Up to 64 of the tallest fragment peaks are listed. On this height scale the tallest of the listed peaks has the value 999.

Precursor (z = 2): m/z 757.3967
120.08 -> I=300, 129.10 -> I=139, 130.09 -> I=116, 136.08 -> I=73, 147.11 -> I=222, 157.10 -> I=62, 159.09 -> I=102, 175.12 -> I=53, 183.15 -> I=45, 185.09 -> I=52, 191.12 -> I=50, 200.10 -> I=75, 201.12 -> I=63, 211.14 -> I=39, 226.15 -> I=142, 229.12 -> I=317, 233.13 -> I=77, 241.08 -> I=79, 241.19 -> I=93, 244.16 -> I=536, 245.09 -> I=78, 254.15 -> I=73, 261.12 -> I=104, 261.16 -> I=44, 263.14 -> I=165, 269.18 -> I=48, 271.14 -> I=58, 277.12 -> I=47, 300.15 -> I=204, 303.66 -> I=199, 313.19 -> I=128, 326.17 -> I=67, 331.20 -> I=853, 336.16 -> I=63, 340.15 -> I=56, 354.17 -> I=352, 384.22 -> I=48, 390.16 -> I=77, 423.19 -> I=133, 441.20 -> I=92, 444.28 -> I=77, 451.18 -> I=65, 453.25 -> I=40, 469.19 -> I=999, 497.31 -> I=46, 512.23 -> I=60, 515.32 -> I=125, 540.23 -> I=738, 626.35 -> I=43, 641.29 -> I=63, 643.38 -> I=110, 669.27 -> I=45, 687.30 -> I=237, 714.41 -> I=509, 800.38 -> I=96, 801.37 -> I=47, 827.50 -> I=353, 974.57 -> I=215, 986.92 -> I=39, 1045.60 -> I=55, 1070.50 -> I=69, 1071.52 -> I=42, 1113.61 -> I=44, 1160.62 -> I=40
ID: [Gln->pyro-Glu]-QELDAFLAQALSPK
Chance of being right: 99%
Molecular formula: C69H108N16O22
Mass error: -2.4 ppm
Intensity explained: 81%
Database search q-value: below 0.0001
Protein match: Constitutive coactivator of PPAR-gamma-like protein 1 (FAM120A, Q9NZB2)
Position in protein: 734-747
Species: Homo sapiens
Residues the ladder does not order: Q1-E2
Ions assigned: {"120.08": "immonium F", "129.10": "y1-H2O", "130.09": "y1-NH3", "147.11": "y1", "157.10": "SP-CO internal", "185.09": "SP internal", "200.10": "AQ internal", "201.12": "LS internal", "226.15": "y2-H2O", "229.12": "LD internal", "241.08": "b2", "244.16": "y2", "261.16": "FL internal", "271.14": "AQA internal", "300.15": "LDA internal", "313.19": "y3-H2O", "326.17": "a3", "331.20": "y3", "336.16": "b3-H2O", "354.17": "b3", "384.22": "LAQA internal", "441.20": "a4", "444.28": "y4", "451.18": "b4-H2O", "469.19": "b4", "497.31": "y5-H2O", "512.23": "a5", "515.32": "y5", "540.23": "b5", "626.35": "y6-NH3", "643.38": "y6", "687.30": "b6", "714.41": "y7", "800.38": "b7", "827.50": "y8", "974.57": "y9", "1045.60": "y10", "1070.50": "b10", "1160.62": "y11"}

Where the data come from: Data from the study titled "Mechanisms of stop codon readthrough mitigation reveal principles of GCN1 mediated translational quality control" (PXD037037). The study covers Caenorhabditis elegans and Homo sapiens. Cleavage enzyme: trypsin. Fragmentation was carried out by HCD, with Q Exactive HF as the instrument.